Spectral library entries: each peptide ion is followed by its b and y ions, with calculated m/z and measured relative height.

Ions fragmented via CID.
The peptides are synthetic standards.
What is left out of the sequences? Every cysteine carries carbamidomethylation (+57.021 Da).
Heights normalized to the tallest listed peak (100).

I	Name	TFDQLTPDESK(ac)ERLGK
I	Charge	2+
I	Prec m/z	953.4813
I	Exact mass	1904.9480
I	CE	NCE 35
| mz | intensity | label |
| :--- | :--- | :--- |
| 1759.850 | 1 | b15 |
| 1702.828 | 2 | b14 |
| 1657.839 | 1 | y14 |
| 1589.744 | 2 | b13 |
| 1414.754 | 9 | y12 |
| 1301.670 | 37 | y11 |
| 1200.622 | 100 | y10 |
| 1103.569 | 3 | y9 |
| 1047.463 | 2 | b9 |
| 988.542 | 28 | y8 |
| 918.420 | 5 | b8 |
| 902.957 | 2 | y15^2 |
| 880.429 | 2 | b15^2 |
| 859.500 | 14 | y7 |
| 851.918 | 2 | b14^2 |
| 829.423 | 12 | y14^2 |
| 772.468 | 13 | y6 |
| 707.880 | 2 | y12^2 |
| 706.341 | 9 | b6 |
| 652.804 | 2 | b11^2 |
| 651.338 | 3 | y11^2 |
| 605.293 | 5 | b5 |
| 602.362 | 2 | y5 |
| 600.815 | 4 | y10^2 |
| 492.209 | 4 | b4 |
| 473.319 | 5 | y4 |
| 364.150 | 2 | b3 |
| 317.218 | 2 | y3 |

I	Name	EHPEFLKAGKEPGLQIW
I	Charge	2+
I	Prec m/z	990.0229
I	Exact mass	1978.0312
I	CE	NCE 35
| mz | intensity | label |
| :--- | :--- | :--- |
| 1712.937 | 18 | y15 |
| 1533.806 | 14 | b14 |
| 1486.842 | 14 | y13 |
| 1420.722 | 5 | b13 |
| 1339.773 | 14 | y12 |
| 1266.648 | 36 | b11 |
| 1226.689 | 32 | y11 |
| 1137.605 | 23 | b10 |
| 1098.594 | 41 | y10 |
| 1027.557 | 45 | y9 |
| 1009.510 | 18 | b9 |
| 970.536 | 32 | y8 |
| 952.489 | 23 | b8 |
| 925.502 | 73 | y16^2 |
| 887.978 | 95 | b16^2 |
| 881.452 | 27 | b7 |
| 856.972 | 100 | y15^2 |
| 842.441 | 36 | y7 |
| 831.436 | 36 | b15^2 |
| 808.446 | 5 | y14^2 |
| 767.407 | 27 | b14^2 |
| 753.357 | 32 | b6 |
| 743.924 | 18 | y13^2 |
| 713.398 | 86 | y6 |
| 670.390 | 9 | y12^2 |
| 640.273 | 14 | b5 |
| 613.848 | 9 | y11^2 |
| 446.240 | 5 | y3 |

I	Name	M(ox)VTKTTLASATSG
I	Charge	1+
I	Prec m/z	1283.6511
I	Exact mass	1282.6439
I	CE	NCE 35
| mz | intensity | label |
| :--- | :--- | :--- |
| 1208.619 | 94 | b12 |
| 1136.616 | 2 | y12 |
| 1121.587 | 76 | b11 |
| 1037.547 | 22 | y11 |
| 1020.539 | 100 | b10 |
| 949.502 | 31 | b9 |
| 936.500 | 18 | y10 |
| 862.470 | 49 | b8 |
| 808.405 | 2 | y9 |
| 791.433 | 23 | b7 |
| 678.349 | 5 | b6 |
| 577.301 | 10 | b5 |
| 493.225 | 3 | y6 |

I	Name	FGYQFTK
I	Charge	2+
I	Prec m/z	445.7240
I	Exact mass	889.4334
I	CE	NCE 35
| mz | intensity | label |
| :--- | :--- | :--- |
| 744.335 | 37 | b6 |
| 743.372 | 89 | y6 |
| 686.351 | 100 | y5 |
| 643.287 | 5 | b5 |
| 523.287 | 34 | y4 |
| 496.219 | 8 | b4 |
| 395.229 | 23 | y3 |
| 368.160 | 10 | b3 |
| 343.679 | 12 | y5^2 |
| 248.160 | 10 | y2 |
| 205.097 | 32 | b2 |
| 147.113 | 7 | y1 |

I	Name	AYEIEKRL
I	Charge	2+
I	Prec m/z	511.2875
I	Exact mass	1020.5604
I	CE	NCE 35
| mz | intensity | label |
| :--- | :--- | :--- |
| 787.467 | 57 | y6 |
| 658.425 | 54 | y5 |
| 606.277 | 11 | b5 |
| 545.341 | 43 | y4 |
| 477.234 | 9 | b4 |
| 475.769 | 41 | y7^2 |
| 445.740 | 51 | b7^2 |
| 416.298 | 48 | y3 |
| 394.237 | 42 | y6^2 |
| 364.150 | 27 | b3 |
| 329.716 | 100 | y5^2 |
| 288.203 | 11 | y2 |
| 235.108 | 48 | b2 |

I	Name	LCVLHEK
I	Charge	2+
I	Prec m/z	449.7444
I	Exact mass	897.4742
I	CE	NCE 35
| mz | intensity | label |
| :--- | :--- | :--- |
| 785.397 | 17 | y6 |
| 752.376 | 8 | b6 |
| 625.367 | 100 | y5 |
| 623.333 | 14 | b5 |
| 526.298 | 34 | y4 |
| 486.274 | 3 | b4 |
| 413.214 | 17 | y3 |
| 393.202 | 31 | y6^2 |
| 376.692 | 3 | b6^2 |
| 373.190 | 16 | b3 |
| 276.155 | 9 | y2 |
| 274.122 | 38 | b2 |
| 147.113 | 3 | y1 |

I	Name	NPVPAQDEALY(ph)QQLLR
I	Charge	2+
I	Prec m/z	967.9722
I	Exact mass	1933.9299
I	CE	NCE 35
| mz | intensity | label |
| :--- | :--- | :--- |
| 1760.825 | 2 | b15 |
| 1723.841 | 1 | y14 |
| 1647.741 | 1 | b14 |
| 1624.773 | 100 | y13 |
| 1534.657 | 1 | b13 |
| 1527.720 | 7 | y12 |
| 1406.599 | 1 | b12 |
| 1328.625 | 14 | y10 |
| 1278.540 | 2 | b11 |
| 1213.598 | 9 | y9 |
| 1084.555 | 15 | y8 |
| 1035.510 | 4 | b10 |
| 1013.518 | 10 | y7 |
| 922.427 | 4 | b9 |
| 910.951 | 27 | y15^2 |
| 900.434 | 20 | y6 |
| 862.424 | 72 | y14^2 |
| 851.389 | 5 | b8 |
| 812.890 | 99 | y13^2 |
| 764.364 | 4 | y12^2 |
| 728.845 | 1 | y11^2 |
| 722.347 | 6 | b7 |
| 657.404 | 10 | y5 |
| 607.320 | 2 | b6 |
| 529.346 | 6 | y4 |
| 479.261 | 2 | b5 |
| 401.287 | 3 | y3 |
| 311.171 | 13 | b3 |
| 288.203 | 1 | y2 |

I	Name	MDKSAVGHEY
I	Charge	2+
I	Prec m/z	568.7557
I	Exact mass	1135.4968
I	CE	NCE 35
| mz | intensity | label |
| :--- | :--- | :--- |
| 1005.464 | 7 | y9 |
| 955.430 | 7 | b9 |
| 890.437 | 10 | y8 |
| 826.388 | 26 | b8 |
| 762.342 | 49 | y7 |
| 689.329 | 4 | b7 |
| 675.310 | 19 | y6 |
| 632.307 | 30 | b6 |
| 604.273 | 21 | y5 |
| 533.239 | 13 | b5 |
| 505.204 | 41 | y4 |
| 503.235 | 13 | y9^2 |
| 478.219 | 100 | b9^2 |
| 462.202 | 14 | b4 |
| 448.183 | 7 | y3 |
| 445.722 | 57 | y8^2 |
| 413.697 | 17 | b8^2 |
| 375.170 | 10 | b3 |
| 311.124 | 4 | y2 |
| 267.123 | 3 | b5^2 |
| 247.075 | 11 | b2 |
| 182.081 | 9 | y1 |

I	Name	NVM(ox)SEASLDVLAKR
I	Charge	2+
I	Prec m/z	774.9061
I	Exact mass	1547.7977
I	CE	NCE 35
| mz | intensity | label |
| :--- | :--- | :--- |
| 1374.693 | 8 | b13 |
| 1335.694 | 17 | y12 |
| 1246.598 | 4 | b12 |
| 1188.658 | 50 | y11 |
| 1175.561 | 12 | b11 |
| 1101.626 | 21 | y10 |
| 1062.477 | 8 | b10 |
| 972.584 | 75 | y9 |
| 963.409 | 12 | b9 |
| 901.547 | 54 | y8 |
| 848.382 | 4 | b8 |
| 814.515 | 29 | y7 |
| 735.298 | 21 | b7 |
| 717.885 | 33 | y13^2 |
| 701.430 | 38 | y6 |
| 687.850 | 8 | b13^2 |
| 668.350 | 100 | y12^2 |
| 648.266 | 8 | b6 |
| 594.833 | 8 | y11^2 |
| 586.404 | 62 | y5 |
| 577.229 | 17 | b5 |
| 551.317 | 4 | y10^2 |
| 487.335 | 21 | y4 |
| 486.795 | 8 | y9^2 |
| 451.277 | 4 | y8^2 |
| 448.186 | 8 | b4 |
| 407.761 | 8 | y7^2 |
| 374.251 | 12 | y3 |
| 361.154 | 17 | b3 |
| 303.214 | 8 | y2 |

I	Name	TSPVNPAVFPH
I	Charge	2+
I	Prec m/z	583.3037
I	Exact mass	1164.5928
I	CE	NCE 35
| mz | intensity | label |
| :--- | :--- | :--- |
| 977.520 | 5 | y9 |
| 781.399 | 8 | y7 |
| 766.409 | 9 | b8 |
| 667.341 | 14 | b7 |
| 532.780 | 2 | y10^2 |
| 499.266 | 5 | y4 |
| 489.264 | 100 | y9^2 |
| 400.198 | 10 | y3 |
| 385.208 | 2 | b4 |

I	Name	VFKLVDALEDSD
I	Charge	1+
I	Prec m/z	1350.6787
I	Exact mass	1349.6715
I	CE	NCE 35
| mz | intensity | label |
| :--- | :--- | :--- |
| 1217.641 | 19 | b11 |
| 1130.609 | 45 | b10 |
| 1104.542 | 10 | y10 |
| 1015.582 | 52 | b9 |
| 976.447 | 23 | y9 |
| 886.540 | 32 | b8 |
| 773.456 | 35 | b7 |
| 764.294 | 3 | y7 |
| 702.419 | 100 | b6 |
| 587.392 | 42 | b5 |
| 578.230 | 3 | y5 |
| 488.323 | 23 | b4 |

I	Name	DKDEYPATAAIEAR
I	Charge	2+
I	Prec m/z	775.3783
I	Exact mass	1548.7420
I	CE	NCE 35
| mz | intensity | label |
| :--- | :--- | :--- |
| 1375.638 | 1 | b13 |
| 1306.627 | 11 | y12 |
| 1304.600 | 4 | b12 |
| 1191.600 | 8 | y11 |
| 1175.558 | 2 | b11 |
| 1062.474 | 21 | b10 |
| 991.437 | 3 | b9 |
| 920.400 | 4 | b8 |
| 899.495 | 100 | y9 |
| 819.352 | 5 | b7 |
| 802.442 | 4 | y8 |
| 748.315 | 4 | b6 |
| 731.405 | 8 | y7 |
| 717.865 | 15 | y13^2 |
| 651.262 | 20 | b5 |
| 630.357 | 6 | y6 |
| 559.320 | 5 | y5 |
| 488.283 | 6 | y4 |
| 375.199 | 2 | y3 |
| 359.156 | 3 | b3 |
| 246.156 | 2 | y2 |
| 244.129 | 1 | b2 |